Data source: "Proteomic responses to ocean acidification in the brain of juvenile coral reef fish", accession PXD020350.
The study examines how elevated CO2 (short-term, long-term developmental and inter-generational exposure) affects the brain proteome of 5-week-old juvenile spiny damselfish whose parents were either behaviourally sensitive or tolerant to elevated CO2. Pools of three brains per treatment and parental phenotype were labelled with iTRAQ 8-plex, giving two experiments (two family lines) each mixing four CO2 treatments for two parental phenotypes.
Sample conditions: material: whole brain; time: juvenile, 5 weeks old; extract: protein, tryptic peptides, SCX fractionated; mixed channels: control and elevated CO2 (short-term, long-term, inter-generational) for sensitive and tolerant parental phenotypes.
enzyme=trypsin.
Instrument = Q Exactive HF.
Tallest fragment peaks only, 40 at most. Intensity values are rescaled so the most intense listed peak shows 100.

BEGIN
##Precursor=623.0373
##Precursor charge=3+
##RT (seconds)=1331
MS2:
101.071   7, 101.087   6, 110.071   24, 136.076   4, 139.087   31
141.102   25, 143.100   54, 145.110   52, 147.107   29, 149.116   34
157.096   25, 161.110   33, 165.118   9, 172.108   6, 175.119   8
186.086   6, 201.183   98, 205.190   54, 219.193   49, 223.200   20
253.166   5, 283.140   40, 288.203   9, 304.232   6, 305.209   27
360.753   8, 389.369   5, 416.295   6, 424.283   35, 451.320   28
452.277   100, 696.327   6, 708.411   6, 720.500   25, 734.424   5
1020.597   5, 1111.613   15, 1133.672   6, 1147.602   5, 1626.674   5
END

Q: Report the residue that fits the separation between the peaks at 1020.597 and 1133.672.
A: The difference is 113.075, which corresponds to leucine or isoleucine (L/I), residue mass 113.084.

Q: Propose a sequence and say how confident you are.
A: [iTRAQ8plex]-FPGQLNADLRK[iTRAQ8plex] (99%)

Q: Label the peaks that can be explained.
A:
452.28,b1
283.14,int(PGQ)
424.28,a1
451.32,y1
305.21,tag ion
720.50,y3
360.75,y3^2+
101.07,immonium Q
708.41,y10^2+
1133.67,y7
734.42,b4
1147.60,b8
1020.60,y6

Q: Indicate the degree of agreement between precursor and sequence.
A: Calculation gives m/z 623.0385, hence an error of -1.9 ppm.

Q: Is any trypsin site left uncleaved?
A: Cleavage was missed after R10, for a total of 1.

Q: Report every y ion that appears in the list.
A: y1, y3, y6, y7 and y10.

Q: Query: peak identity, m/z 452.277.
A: m/z 452.277, ion b1, the first residue (F), charge 1+.